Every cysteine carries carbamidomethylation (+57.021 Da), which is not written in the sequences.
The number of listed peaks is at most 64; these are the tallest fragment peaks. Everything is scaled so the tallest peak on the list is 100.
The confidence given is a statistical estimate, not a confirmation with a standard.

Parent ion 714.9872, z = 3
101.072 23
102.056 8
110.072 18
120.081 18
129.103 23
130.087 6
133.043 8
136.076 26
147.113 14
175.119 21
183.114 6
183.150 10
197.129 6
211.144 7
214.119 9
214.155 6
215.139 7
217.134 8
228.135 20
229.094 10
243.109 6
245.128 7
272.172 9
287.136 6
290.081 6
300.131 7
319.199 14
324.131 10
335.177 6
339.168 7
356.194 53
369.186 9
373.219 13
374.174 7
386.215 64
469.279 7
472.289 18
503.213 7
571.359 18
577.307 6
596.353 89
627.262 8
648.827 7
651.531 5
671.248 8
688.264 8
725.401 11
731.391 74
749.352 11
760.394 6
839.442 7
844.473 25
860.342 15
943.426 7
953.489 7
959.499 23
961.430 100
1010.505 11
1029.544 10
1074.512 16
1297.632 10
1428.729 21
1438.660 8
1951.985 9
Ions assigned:
175.119: y1 +R
386.215: y3 +PN
596.353: y5 +PI
725.401: y6 +E
839.442: y7 +N
953.489: y8 +N
229.094: b3 +NGG
300.131: b4 +A
369.186: y3-NH3
1438.660: y12-NH3
671.248: b7-NH3
374.174: internal PFE
503.213: internal PFEE
102.056: imm E
120.081: imm F
133.043: imm C(cam)
ID: NGGACEVPFEENNEPIPNR
Reliability: 0.99
Alternatives: none close
Modified residues: only the fixed ones | Calculated mass: 2141.9436 Da | Share of listed intensity explained: 28% | Cleavages seen: 8 of 18 | From protein: Aquaglyceroporin-1 (AQP1, Q6ZXT4) | Species: Trypanosoma brucei | Neutral mass: 2141.940 Da

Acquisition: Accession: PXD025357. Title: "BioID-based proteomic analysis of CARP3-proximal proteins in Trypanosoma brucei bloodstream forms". The sample was taken from Trypanosoma brucei. Sample details: material: cells; time: bloodstream form. Proteins were proteolysed with trypsin. The data come from Q Exactive. Processing: isotope clusters collapsed and converted to charge 1; other peaks left as measured.